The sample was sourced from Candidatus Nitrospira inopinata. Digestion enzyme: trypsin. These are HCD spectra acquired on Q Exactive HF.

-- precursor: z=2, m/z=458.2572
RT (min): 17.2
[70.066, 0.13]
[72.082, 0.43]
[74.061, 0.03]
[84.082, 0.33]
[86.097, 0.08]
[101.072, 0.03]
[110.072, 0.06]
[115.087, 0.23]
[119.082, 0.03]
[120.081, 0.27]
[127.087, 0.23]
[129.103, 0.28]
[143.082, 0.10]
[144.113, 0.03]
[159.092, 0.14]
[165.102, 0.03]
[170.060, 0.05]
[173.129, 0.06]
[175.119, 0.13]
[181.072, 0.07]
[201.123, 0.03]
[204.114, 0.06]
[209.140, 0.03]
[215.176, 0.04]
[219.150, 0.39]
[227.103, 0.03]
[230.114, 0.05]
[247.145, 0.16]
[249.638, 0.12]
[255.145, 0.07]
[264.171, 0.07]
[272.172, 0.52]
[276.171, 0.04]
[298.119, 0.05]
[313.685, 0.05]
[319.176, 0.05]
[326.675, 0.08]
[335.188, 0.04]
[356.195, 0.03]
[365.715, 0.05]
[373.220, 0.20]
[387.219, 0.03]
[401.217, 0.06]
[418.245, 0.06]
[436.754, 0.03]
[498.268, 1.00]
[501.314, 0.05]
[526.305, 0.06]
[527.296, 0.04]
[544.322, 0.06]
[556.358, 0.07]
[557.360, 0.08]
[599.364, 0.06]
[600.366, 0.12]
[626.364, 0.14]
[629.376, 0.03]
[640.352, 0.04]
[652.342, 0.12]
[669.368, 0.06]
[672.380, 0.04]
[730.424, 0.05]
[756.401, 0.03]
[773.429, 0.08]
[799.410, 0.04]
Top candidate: VFK[Carbamyl]PEPR - 45%; [Carbamyl]-VFKPEPR - 45%
Positional isomers that this scan does not fully resolve.
Species: Candidatus Nitrospira
Precursor neutral mass: 914.500 Da
Marked peaks under the best match: 70.066 [imm P] | 72.082 [imm V] | 120.081 [imm F] | 175.119 [y1] | 219.150 [a2] | 227.103 [internal PE] | 247.145 [b2] | 249.638 [y4^2+] | 255.145 [y2-17] | 272.172 [y2] | 319.176 [internal FK[Carbamyl]] | 326.675 [y5-17^2+] | 335.188 [y5^2+] | 401.217 [y3] | 418.245 [b3] | 498.268 [y4] | 652.342 [y5-17] | 669.368 [y5] | 799.410 [y6-17]